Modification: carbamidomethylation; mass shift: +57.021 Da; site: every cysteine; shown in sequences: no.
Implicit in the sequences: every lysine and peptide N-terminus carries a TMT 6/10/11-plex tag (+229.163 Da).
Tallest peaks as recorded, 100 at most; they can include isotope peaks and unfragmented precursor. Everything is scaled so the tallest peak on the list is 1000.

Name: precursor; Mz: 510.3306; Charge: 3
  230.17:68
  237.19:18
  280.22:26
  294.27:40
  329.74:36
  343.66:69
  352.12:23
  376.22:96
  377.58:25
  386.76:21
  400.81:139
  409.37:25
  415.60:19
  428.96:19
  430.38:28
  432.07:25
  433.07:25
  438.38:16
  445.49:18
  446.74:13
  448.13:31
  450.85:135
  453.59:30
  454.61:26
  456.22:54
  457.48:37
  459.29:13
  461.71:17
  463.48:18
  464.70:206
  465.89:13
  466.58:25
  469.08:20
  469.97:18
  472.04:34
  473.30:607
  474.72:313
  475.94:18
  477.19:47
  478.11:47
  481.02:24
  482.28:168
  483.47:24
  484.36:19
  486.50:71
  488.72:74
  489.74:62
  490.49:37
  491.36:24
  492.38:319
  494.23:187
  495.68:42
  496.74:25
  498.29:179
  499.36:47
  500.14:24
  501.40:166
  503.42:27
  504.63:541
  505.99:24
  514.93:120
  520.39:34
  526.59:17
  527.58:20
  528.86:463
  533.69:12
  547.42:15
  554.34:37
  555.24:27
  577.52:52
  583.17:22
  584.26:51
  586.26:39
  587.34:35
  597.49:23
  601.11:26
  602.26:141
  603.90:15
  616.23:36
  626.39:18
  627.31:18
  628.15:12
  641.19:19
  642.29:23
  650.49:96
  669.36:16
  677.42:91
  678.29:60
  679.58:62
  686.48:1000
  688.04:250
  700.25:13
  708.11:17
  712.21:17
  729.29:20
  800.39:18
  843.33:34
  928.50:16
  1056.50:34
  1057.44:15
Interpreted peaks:
376.22 y1 +K
473.30 y2 +P
729.29 y4 +QQ
843.33 y5 +N
686.48 b2 +KV
400.81 b3²⁺ +N
464.70 b4²⁺ +Q
1056.50 b5 +Q
528.86 b5²⁺
577.52 b6²⁺ +P
504.63 precursor-H2O³⁺
1057.44 b5+i
Assignment: KVNQQPK
Assignment confidence: confident, 99%
Alternative assignments: -
Modifications: only the fixed ones
Elemental formula: C60[13C]12H124N15[15N]3O17
Calculated monoisotopic mass: 1527.9705 Da
Explained intensity: 42%
Cleavages seen: 5 of 6
From protein: Ubiquitin carboxyl-terminal hydrolase (USP14, A0A8D0IZY6)
Order not shown by the fragments: K1-V2

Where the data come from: Sampled organism(s): Sus scrofa domesticus. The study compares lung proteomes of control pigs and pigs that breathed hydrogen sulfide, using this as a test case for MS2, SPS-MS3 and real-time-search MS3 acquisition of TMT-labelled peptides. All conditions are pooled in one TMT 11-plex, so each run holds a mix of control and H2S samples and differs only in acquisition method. Protein cleavage by trypsin. The peptide ions were fragmented by CID; the mass spectrometer was Orbitrap Fusion Lumos. Expect fragment mass errors of up to 0.5 m/z.